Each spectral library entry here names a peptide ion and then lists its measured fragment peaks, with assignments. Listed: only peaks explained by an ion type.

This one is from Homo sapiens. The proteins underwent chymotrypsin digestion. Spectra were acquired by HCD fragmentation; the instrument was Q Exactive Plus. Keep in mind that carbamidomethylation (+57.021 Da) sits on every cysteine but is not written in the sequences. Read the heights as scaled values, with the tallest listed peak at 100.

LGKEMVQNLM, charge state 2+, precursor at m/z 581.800
101.071 28 imm(Q)
102.055 9 imm(E)
104.053 42 imm(M)
143.118 11 a2
150.058 88 y1
171.112 16 b2
186.123 26 GK internal
200.139 60 VQ-28 internal
228.134 53 VQ internal
243.109 28 QN internal
261.090 11 EM internal
263.142 52 y2
299.207 16 b3
356.192 13 QNL internal
360.156 12 y3-17
377.183 15 y3
393.713 23 b7^2+
410.242 14 b4-18
442.220 37 b8-17^2+
450.733 41 b8^2+
487.233 14 y4-18
505.243 8 y4
507.274 17 b9^2+
559.289 37 b5
630.367 10 a6
640.353 13 b6-18
658.359 59 b6
768.403 10 b7-18
769.391 15 b7-17
786.414 51 b7
883.431 28 b8-17
900.458 100 b8
1013.537 11 b9
How sure: 99%

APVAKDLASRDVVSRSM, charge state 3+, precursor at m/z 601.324
104.053 6 imm(M)
141.102 23 a2
150.058 3 y1
169.097 35 b2
169.133 18 PV-28 internal
197.128 8 PV internal
200.139 5 AK internal
250.155 7 b3-18
268.165 15 b3
311.207 3 a4
339.202 6 b4
545.296 9 y15^3+
554.284 4 y10^2+
577.645 86 y16^3+
579.286 3 y5
582.325 4 b6
595.321 15 precursor-18^3+
610.823 28 y11^2+
668.337 33 y12^2+
678.366 4 y6
732.384 38 y13^2+
759.390 7 y14-17^2+
767.903 100 y14^2+
808.924 4 y15-17^2+
817.437 59 y15^2+
865.963 10 y16^2+
How sure: 99%

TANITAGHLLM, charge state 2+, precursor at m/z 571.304
104.053 5 imm(M)
110.071 17 imm(H)
145.097 100 a2
150.058 15 y1
167.092 4 GH-28 internal
173.092 66 b2
186.087 8 AN internal
195.087 10 GH internal
199.180 4 LL-28 internal
200.139 54 NI-28 internal
215.139 4 IT internal
227.175 4 LL internal
228.134 14 NI internal
251.149 9 HL internal
259.139 6 a3
263.142 6 y2
266.124 12 AGH internal
287.134 66 b3
308.171 15 GHL internal
311.171 4 NIT-18 internal
329.181 4 NIT internal
367.171 23 TAGH internal
372.223 13 a4
374.692 4 b8-18^2+
379.209 17 AGHL internal
383.694 5 b8^2+
400.217 8 b4
421.255 8 GHLL internal
513.283 9 y4
641.342 12 y6
724.377 5 y7-18
742.389 45 y7
766.384 10 b8
855.473 9 y8
879.463 9 b9
952.494 4 y9-17
969.515 14 y9
How sure: 99%

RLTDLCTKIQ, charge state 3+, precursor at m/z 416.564
130.050 6 y1-17
133.043 20 imm(C(cam))
147.077 10 y1
186.123 4 b3^2+
212.140 2 TK-18 internal
230.150 11 TK internal
260.160 12 y2
262.086 4 CT internal
270.194 6 b2
325.170 4 y5^2+
325.224 2 TKI-18 internal
343.234 9 TKI internal
353.228 3 b3-18
371.240 5 b3
388.256 9 y3
390.180 5 CTK internal
468.252 3 b4-18
469.240 5 b4-17
486.267 100 b4
489.303 20 y4
503.265 8 LCTK internal
599.352 20 b5
649.334 11 y5
How sure: 99%

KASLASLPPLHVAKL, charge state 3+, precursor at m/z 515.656
110.072 39 imm(H)
132.102 32 y1
171.113 9 VA internal
173.128 18 SL-28 internal
183.112 13 b2-17
200.140 19 b2
201.123 18 SL internal
237.135 17 HV internal
254.149 15 ASL-18 internal
260.197 15 y2
272.160 13 ASL internal
284.184 11 y5^2+
331.233 12 y3
348.203 18 PLH internal
383.227 7 b4-17
389.252 10 y7^2+
400.255 9 b4
429.265 7 y8-17^2+
437.778 93 y8^2+
445.254 17 PPLH internal
447.271 15 PLHV internal
454.267 18 b5-17
471.292 20 b5
518.309 18 PLHVA internal
540.313 33 b6-18
544.323 18 PPLHV internal
558.326 65 b6
567.362 25 y5
615.361 29 PPLHVA internal
643.415 16 a7
653.396 17 b7-18
671.407 70 b7
680.441 10 y6
777.496 57 y7
874.548 100 y8
978.593 8 b10
How sure: 99%